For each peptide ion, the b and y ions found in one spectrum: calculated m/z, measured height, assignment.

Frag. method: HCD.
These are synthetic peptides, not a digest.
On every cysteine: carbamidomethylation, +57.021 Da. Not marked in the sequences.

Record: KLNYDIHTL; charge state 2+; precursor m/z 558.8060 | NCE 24
BEGIN PEAKS
493.259 ... 100.0% (b8(2+))
442.735 ... 49.0% (b7(2+))
634.320 ... 45.0% (b5)
233.150 ... 36.0% (y2)
884.462 ... 35.0% (b7)
875.426 ... 31.0% (y7)
483.293 ... 27.0% (y4)
988.510 ... 26.0% (y8)
747.404 ... 21.0% (b6)
370.208 ... 17.0% (y3)
242.186 ... 9.0% (b2)
132.102 ... 6.0% (y1)
761.383 ... 5.0% (y6)
598.320 ... 3.0% (y5)
END PEAKS

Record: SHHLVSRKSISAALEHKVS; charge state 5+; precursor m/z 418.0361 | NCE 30
BEGIN PEAKS
225.098 ... 100.0% (b2)
362.157 ... 62.6% (b3)
470.272 ... 61.4% (y4)
106.050 ... 59.0% (y1)
333.213 ... 33.7% (y3)
471.256 ... 33.7% (y9(2+))
475.241 ... 28.9% (b4)
599.315 ... 28.9% (y5)
652.365 ... 22.9% (b12(2+))
435.246 ... 21.7% (b12(3+))
687.884 ... 21.7% (b13(2+))
712.399 ... 21.7% (y6)
504.955 ... 20.5% (y14(3+))
235.640 ... 19.3% (y4(2+))
356.703 ... 19.3% (y6(2+))
635.362 ... 19.3% (y12(2+))
392.222 ... 18.1% (y7(2+))
516.789 ... 13.3% (b9(2+))
537.977 ... 10.8% (y15(3+))
427.740 ... 9.6% (y8(2+))
783.436 ... 9.6% (y7)
205.118 ... 8.4% (y2)
409.225 ... 8.4% (b7(2+))
496.620 ... 7.2% (b14(3+))
382.556 ... 6.0% (b10(3+))
473.272 ... 6.0% (b8(2+))
181.582 ... 4.8% (b3(2+))
300.161 ... 4.8% (y5(2+))
END PEAKS

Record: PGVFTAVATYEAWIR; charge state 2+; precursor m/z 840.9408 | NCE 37
BEGIN PEAKS
155.081 ... 100.0% (b2)
254.150 ... 81.0% (b3)
1009.510 ... 75.0% (y8)
1280.663 ... 62.0% (y11)
1179.616 ... 55.0% (y10)
1108.579 ... 52.0% (y9)
1427.732 ... 42.0% (y12)
938.473 ... 34.0% (y7)
545.319 ... 32.0% (y4)
175.119 ... 23.0% (y1)
401.218 ... 19.0% (b4)
573.303 ... 12.0% (b6)
837.425 ... 12.0% (y6)
1583.822 ... 9.0% (y14)
474.282 ... 8.0% (y3)
674.362 ... 7.0% (y5)
288.203 ... 5.0% (y2)
502.266 ... 4.0% (b5)
1526.800 ... 3.0% (y13)
672.372 ... 2.0% (b7)
END PEAKS